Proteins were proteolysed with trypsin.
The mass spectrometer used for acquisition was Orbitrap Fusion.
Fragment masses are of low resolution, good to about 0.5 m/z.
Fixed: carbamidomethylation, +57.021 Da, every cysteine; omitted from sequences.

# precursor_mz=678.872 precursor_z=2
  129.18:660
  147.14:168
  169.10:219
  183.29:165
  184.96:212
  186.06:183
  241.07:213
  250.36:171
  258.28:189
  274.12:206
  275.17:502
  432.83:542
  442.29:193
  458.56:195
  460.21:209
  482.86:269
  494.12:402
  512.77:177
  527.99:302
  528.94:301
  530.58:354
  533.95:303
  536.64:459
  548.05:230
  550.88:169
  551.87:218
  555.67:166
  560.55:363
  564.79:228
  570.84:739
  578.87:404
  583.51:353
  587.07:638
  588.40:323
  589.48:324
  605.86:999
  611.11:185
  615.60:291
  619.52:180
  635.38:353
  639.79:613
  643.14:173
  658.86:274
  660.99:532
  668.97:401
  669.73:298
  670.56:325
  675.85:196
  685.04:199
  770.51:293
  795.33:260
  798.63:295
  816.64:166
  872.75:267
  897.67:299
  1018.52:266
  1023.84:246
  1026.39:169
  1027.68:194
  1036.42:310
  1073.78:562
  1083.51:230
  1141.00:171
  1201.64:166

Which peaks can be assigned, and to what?
147.14 is y(1) +K | 460.21 is y(4) +SPE | 588.40 is y(5) +K | 816.64 is y(7) +EV | 1073.78 is y(9) +KE | 587.07 is y(10)^2+ +V | 635.38 is y(11)^2+ +P | 897.67 is b(8) | 129.18 is y(1)-18 | 258.28 is y(2)-18 | 442.29 is y(4)-18 | 798.63 is y(7)-18

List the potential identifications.
SPVKEEVKSPEK (0.99)